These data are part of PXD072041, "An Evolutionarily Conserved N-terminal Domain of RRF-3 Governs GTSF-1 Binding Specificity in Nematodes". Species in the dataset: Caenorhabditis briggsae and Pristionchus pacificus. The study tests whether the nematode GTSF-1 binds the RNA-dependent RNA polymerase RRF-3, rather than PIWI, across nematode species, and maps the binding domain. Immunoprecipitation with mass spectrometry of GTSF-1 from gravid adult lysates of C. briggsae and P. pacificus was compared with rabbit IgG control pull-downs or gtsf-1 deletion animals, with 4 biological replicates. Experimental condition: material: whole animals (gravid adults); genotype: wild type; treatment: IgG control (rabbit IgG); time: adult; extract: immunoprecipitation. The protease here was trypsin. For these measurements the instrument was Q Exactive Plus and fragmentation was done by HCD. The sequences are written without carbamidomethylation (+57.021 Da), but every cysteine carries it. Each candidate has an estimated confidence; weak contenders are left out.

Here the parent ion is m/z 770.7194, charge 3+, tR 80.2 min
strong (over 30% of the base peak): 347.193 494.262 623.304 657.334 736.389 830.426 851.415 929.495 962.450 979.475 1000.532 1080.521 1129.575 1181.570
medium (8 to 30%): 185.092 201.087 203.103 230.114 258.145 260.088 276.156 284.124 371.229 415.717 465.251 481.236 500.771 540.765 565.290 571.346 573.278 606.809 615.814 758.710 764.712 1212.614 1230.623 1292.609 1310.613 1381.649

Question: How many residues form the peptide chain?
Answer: 21 residues in total.

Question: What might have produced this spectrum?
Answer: KLESISGDVAETTQDIEFAEK 99%

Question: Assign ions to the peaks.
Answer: 851.415 y(7)+; 830.426 b(8)+; 929.495 b(9)+; 979.475 y(8)+; 1000.532 b(10)+; 1129.575 b(11)+; 1080.521 y(9)+; 1181.570 y(10)+; 623.304 y(5)+; 494.262 y(4)+; 736.389 y(6)+; 347.193 y(3)+; 657.334 b(13)-H2O++; 962.450 y(8)-NH3+; 201.087 int(AE); 1310.613 y(11)+; 571.346 b(5)+; 276.156 y(2)+; 465.251 b(9)++; 764.712 precursor-H2O+++; 185.092 int(TT-H2O); 1230.623 b(12)+; 500.771 b(10)++; 371.229 b(3)+; 481.236 y(8)-H2O++; 258.145 y(2)-H2O+; 230.114 int(TQ); 415.717 b(8)++; 540.765 y(9)++; 1292.609 y(11)-H2O+; 1381.649 y(12)+; 203.103 int(TT); 565.290 b(11)++; 615.814 b(12)++; 1212.614 b(12)-H2O+; 606.809 b(12)-H2O++; 260.088 int(SGD)

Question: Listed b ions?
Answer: b3, b5, b8, b9, b10, b11 and b12.

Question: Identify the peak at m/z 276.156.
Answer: Ion: y(2)+. m/z: 276.156. Corresponds to the last 2 residues (EK), charge 1+.

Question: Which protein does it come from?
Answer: Lam-1 (WBGene00098403, A0A2A6CB13, Pristionchus pacificus), residues 1209 to 1229.

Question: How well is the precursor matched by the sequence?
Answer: Compared with the calculated m/z (770.7164), the error amounts to +3.9 ppm.